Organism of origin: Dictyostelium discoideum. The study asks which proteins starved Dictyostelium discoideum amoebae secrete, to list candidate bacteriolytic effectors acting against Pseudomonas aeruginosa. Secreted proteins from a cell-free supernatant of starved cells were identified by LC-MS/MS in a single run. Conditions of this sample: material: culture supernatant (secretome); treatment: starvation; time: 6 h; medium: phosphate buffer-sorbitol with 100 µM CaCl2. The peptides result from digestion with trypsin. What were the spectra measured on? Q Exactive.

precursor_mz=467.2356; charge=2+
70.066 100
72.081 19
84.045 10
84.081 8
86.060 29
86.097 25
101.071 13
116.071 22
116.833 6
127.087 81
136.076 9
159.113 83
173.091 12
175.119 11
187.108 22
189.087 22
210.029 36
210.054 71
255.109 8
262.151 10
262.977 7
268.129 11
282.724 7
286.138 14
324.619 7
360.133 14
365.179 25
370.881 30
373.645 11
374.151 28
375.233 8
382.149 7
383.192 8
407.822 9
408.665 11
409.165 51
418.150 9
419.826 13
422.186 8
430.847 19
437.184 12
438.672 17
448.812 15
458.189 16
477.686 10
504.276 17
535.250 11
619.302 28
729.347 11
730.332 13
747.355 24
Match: SVQDELSR
Confidence in the match: 0.99
Chemical formula: C37H64N12O16
Mass error: +0.3 ppm
Intensity explained: 30%
Bond coverage: 6 of 7
From protein: NPC1 protein (npcA, Q9TVK6)
Residues: 651-658
Species: Dictyostelium discoideum
Observed mass: 932.457 Da
Order taken from the database: S1-V2
Fragment annotation:
mz,ion
72.081,imm(V)
84.045,imm(E-H2O)
86.097,imm(L/I)
101.071,imm(Q)
159.113,a2
175.119,y1
187.108,b2
262.151,y2
365.179,y6-H2O^2+
375.233,y3
504.276,y4
619.302,y5
729.347,y6-H2O
730.332,y6-NH3
747.355,y6